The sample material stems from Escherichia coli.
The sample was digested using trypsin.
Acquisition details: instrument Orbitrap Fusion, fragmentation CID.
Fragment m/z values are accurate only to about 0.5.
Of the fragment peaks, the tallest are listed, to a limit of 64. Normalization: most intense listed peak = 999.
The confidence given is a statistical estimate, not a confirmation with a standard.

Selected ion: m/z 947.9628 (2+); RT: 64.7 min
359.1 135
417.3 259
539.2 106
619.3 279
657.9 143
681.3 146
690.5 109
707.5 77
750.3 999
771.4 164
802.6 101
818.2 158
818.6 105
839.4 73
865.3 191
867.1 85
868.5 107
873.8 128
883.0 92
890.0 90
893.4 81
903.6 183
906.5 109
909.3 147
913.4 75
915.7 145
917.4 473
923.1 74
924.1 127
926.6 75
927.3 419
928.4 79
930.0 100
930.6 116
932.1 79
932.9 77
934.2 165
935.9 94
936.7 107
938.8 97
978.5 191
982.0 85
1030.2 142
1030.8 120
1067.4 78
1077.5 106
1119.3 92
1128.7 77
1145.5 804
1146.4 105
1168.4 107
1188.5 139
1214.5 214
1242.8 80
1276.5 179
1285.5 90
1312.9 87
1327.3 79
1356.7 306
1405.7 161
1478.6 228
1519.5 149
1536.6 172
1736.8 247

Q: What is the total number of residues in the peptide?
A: The peptide is 14 residues long.

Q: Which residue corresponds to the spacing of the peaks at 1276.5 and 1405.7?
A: gap=129.2; residue=glutamate (E); residue mass=129.0

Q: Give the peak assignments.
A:
mz,ion
417.3,y3 +LER
750.3,y6 +SMD
865.3,y7 +D
978.5,y8 +L
1077.5,y9 +V
539.2,y9^2+
1276.5,y11 +AQ
1405.7,y12 +E
1536.6,y13 +M
359.1,b1 +(tmt)-E
619.3,b3 +ME
690.5,b4 +A
818.2,b5 +Q
917.4,b6 +V
1145.5,b8 +LD
1478.6,b11 +SMD
1188.5,y10-NH3
1128.7,b8-NH3
1214.5,b9-H2O
938.8,precursor-H2O^2+
1146.4,b8 isotope

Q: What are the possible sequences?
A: (tmt)-EMEAQVLDSMDLER
Reliability: 0.99
Runners-up: n/a

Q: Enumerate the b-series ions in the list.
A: b1, b3, b4, b5, b6, b8 and b11.

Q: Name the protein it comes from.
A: Elongation factor 4 (lepA, P60787), residues 35 to 48.